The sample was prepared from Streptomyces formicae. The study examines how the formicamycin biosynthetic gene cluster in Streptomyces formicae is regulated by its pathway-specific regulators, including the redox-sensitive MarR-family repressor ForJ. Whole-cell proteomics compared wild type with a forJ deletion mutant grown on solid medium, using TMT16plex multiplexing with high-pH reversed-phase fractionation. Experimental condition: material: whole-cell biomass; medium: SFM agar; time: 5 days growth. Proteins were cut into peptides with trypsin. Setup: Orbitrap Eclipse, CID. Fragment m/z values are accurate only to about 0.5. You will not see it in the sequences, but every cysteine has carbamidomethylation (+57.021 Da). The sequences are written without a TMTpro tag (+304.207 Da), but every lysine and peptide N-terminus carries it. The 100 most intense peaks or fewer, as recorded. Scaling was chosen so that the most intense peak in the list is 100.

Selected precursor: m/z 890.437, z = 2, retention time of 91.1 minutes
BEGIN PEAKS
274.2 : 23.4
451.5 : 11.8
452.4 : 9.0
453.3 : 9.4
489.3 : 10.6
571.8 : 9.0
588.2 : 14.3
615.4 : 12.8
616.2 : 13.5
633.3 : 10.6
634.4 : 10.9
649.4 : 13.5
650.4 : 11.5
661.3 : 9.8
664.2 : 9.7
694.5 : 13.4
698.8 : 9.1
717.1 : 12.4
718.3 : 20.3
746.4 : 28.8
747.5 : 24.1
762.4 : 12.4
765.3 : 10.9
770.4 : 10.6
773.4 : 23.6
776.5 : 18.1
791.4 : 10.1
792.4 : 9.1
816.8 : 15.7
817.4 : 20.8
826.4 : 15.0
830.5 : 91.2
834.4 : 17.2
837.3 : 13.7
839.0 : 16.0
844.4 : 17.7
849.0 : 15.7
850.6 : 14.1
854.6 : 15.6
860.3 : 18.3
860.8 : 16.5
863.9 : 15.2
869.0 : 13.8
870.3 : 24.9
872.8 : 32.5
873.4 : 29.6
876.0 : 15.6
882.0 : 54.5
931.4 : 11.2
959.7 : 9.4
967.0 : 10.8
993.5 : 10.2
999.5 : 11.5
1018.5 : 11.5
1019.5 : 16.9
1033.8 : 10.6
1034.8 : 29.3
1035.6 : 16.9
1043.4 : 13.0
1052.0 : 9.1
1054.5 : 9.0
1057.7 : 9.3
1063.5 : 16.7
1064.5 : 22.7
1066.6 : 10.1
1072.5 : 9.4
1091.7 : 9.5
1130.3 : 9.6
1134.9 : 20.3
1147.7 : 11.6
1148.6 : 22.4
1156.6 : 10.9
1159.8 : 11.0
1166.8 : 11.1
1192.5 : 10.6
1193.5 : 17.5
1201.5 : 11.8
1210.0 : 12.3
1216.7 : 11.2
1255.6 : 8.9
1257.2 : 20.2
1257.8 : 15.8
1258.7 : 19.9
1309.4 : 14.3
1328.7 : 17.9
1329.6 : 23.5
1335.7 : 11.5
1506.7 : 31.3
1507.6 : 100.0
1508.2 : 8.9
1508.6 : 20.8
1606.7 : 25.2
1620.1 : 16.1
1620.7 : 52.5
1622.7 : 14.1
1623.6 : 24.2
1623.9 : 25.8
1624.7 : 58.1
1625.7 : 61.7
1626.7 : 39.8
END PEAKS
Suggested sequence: FYFWDEAAGDVR (confidence 90%)
Elemental formula: C78[13C]7H115N17[15N]2O23; Calculated mass: 1778.8589 Da; Matched intensity: 8%; Order not shown by the fragments: W4-D5, A7-D10, V11-R12
Fragment assignments: 274.2: y2 | 588.2: y6 | 615.4: b2 | 762.4: b3 | 1018.5: y9 | 1063.5: b5 | 1192.5: b6 | 1328.7: y11 | 1506.7: b10